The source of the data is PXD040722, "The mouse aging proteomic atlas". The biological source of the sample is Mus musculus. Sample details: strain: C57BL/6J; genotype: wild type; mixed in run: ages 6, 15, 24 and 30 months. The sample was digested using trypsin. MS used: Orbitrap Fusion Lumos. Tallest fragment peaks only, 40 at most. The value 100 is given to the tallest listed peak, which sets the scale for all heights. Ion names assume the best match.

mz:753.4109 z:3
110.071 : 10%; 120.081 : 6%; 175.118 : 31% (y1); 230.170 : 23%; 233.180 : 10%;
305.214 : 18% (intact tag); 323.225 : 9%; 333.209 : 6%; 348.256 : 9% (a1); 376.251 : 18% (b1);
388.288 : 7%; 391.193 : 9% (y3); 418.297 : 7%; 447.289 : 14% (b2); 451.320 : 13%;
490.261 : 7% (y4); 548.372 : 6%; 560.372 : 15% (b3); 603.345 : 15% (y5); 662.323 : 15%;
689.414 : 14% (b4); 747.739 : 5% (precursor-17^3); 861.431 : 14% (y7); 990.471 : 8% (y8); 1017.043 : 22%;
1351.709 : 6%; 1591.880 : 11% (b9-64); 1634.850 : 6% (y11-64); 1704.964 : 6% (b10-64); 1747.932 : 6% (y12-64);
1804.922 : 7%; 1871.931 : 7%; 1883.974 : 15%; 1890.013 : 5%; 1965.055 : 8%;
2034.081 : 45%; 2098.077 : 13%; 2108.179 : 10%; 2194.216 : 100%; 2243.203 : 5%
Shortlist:
#1 [TMTpro]-AALEM[Oxidation]K[TMTpro]EEELVSER: confident
Chemical formula: C84[13C]14H166N20[15N]4O33S
Mass error: -0.5 ppm
Cleavages seen: 10 of 13
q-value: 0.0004
Organism: Mus musculus
Neutral mass: 2257.211 Da